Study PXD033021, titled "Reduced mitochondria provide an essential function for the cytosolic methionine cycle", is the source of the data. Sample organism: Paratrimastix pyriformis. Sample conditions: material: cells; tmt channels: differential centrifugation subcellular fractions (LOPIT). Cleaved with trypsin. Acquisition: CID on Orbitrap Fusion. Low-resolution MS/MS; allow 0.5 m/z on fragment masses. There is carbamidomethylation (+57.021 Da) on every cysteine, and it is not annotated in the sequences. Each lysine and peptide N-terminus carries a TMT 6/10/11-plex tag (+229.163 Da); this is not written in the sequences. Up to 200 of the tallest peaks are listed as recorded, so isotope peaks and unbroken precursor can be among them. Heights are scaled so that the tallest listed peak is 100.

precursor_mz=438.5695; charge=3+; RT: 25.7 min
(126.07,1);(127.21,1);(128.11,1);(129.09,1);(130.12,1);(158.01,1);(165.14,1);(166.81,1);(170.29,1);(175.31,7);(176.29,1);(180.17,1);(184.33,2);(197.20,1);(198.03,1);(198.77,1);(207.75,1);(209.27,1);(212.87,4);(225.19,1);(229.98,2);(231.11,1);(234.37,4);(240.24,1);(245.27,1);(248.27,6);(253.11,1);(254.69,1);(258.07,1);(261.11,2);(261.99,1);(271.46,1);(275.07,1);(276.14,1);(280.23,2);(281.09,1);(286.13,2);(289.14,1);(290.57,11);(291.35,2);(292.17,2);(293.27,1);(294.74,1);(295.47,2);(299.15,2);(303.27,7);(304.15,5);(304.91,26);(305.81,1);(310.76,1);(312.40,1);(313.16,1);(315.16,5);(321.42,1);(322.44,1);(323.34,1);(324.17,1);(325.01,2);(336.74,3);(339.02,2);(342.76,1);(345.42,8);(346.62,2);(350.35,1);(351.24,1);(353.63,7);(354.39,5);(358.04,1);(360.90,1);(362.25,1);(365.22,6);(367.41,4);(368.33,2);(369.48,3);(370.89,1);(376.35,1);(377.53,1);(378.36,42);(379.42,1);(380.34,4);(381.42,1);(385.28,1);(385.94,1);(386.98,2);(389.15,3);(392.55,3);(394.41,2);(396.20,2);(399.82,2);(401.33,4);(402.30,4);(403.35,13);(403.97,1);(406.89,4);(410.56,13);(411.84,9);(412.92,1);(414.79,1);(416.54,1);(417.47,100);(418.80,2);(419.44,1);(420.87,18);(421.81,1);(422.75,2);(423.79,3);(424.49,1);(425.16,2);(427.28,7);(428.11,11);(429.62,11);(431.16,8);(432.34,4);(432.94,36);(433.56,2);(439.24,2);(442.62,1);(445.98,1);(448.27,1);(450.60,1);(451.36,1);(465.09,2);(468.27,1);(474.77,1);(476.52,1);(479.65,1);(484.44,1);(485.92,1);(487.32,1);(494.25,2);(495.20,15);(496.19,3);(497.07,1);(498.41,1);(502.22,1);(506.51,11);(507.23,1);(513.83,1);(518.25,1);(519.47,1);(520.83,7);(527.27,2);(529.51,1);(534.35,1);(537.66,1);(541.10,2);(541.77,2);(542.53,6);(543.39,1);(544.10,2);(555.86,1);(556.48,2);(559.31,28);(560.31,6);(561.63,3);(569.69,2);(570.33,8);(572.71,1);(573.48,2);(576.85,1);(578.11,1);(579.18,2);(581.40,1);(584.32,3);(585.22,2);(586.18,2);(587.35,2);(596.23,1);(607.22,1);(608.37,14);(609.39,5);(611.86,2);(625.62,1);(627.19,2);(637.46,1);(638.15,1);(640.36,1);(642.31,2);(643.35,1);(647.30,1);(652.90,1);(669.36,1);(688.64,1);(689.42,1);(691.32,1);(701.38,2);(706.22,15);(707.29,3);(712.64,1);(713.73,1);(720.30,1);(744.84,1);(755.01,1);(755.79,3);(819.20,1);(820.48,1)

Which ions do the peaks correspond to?
303.27 y2 +QR
431.16 y3 +Q
559.31 y4 +Q
706.22 y5 +M(ox)
410.56 y6²⁺ +L
495.20 b3 +HGA
608.37 b4 +L
304.91 b4²⁺
378.36 b5²⁺ +M(ox)
506.51 b7²⁺ +QQ
570.33 b8²⁺ +Q
432.94 prec-H2O³⁺
496.19 b3 M+1
560.31 y4 M+1
609.39 b4 M+1
707.29 y5 M+1

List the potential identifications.
1. HGALM(ox)QQQR | 0.99

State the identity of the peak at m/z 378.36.
Assignment for m/z 378.36: b5²⁺, i.e. the first 5 residues (HGALM), charge 2+.